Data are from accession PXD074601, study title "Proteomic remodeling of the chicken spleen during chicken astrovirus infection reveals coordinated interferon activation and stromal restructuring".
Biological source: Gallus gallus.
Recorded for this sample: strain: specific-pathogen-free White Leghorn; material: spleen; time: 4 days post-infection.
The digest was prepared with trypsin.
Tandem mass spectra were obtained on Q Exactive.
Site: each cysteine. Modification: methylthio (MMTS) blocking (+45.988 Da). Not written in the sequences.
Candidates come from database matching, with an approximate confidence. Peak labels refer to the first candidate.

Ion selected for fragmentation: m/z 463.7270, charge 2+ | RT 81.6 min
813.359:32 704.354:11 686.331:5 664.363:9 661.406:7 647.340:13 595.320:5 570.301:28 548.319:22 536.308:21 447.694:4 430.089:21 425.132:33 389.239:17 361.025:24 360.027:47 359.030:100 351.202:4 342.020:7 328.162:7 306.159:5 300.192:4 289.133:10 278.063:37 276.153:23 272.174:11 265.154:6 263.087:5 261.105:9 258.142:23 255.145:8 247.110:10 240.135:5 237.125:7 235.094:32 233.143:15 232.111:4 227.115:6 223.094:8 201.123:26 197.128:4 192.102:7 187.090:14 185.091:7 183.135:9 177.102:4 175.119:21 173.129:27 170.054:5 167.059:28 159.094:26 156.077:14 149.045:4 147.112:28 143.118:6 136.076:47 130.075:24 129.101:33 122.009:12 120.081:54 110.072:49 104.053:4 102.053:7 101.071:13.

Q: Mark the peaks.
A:
101.071 imm(Q)
102.053 imm(E)
120.081 imm(F)
129.101 y1-H2O
147.112 y1
235.094 a2
258.142 y2-H2O
263.087 b2
276.153 y2
389.239 y3
425.132 CQF internal
536.308 y4
647.340 y5-NH3
664.363 y5
813.359 y6

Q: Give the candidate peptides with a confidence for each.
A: ICQFIEK (secure, 99%)

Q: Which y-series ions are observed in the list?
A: y1, y2, y3, y4, y5 and y6.

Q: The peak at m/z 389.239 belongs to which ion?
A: The peak at m/z 389.239 is assigned to y3, which represents the last 3 residues (IEK), charge 1+.

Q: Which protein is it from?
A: Extended synaptotagmin 2 (ESYT2, A0A8V1A5Y4), residues 141 to 147 (not unique: other genes encoding it, 1).

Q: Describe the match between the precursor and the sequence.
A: Expected m/z 463.7273; deviation -0.8 ppm.